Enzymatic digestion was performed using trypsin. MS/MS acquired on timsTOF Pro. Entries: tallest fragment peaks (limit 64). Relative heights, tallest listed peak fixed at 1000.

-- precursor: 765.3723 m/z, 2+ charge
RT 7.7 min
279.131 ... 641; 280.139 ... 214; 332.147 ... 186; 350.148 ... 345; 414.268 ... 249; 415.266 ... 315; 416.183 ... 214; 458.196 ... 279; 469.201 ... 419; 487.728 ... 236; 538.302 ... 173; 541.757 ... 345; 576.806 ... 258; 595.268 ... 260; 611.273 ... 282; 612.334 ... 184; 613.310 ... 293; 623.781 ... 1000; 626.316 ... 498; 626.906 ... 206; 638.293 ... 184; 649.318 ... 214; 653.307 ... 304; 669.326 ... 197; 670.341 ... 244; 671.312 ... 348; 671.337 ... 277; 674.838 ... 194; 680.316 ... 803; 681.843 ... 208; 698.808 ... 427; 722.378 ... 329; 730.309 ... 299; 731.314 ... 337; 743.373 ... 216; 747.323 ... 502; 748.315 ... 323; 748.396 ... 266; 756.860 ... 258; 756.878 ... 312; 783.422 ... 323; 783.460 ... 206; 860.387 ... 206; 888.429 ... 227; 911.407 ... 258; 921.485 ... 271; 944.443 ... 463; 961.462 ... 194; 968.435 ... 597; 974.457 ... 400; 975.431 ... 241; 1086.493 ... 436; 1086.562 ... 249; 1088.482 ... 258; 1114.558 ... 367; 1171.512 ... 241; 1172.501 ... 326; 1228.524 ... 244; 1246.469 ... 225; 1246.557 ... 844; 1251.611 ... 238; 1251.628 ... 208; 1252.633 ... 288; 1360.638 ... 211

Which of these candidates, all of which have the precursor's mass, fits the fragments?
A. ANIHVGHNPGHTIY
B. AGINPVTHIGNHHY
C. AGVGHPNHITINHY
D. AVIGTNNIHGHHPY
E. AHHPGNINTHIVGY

D fits best. Match counts for b and y ions: 1 for A, 1 for B, 1 for C, 14 for D and 1 for E.

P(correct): 0.99
Assigned peaks:
  279.131 y2
  416.183 y3
  469.201 internal-HGHH
  487.728 y8^2
  538.302 b6-H2O
  595.268 y10^2
  623.781 y11^2
  626.316 b12^2
  653.307 b7-NH3
  670.341 b7
  671.312 y12-H2O^2
  674.838 b13^2
  680.316 y12^2
  747.323 y6
  756.860 p-NH3^2
  783.422 b8
  974.457 y8
  1086.562 a11
  1088.482 y9
  1114.558 b11
  1171.512 y10-H2O
  1172.501 y10-NH3
  1228.524 y11-H2O
  1246.557 y11
  1251.628 b12
  1252.633 b12 13C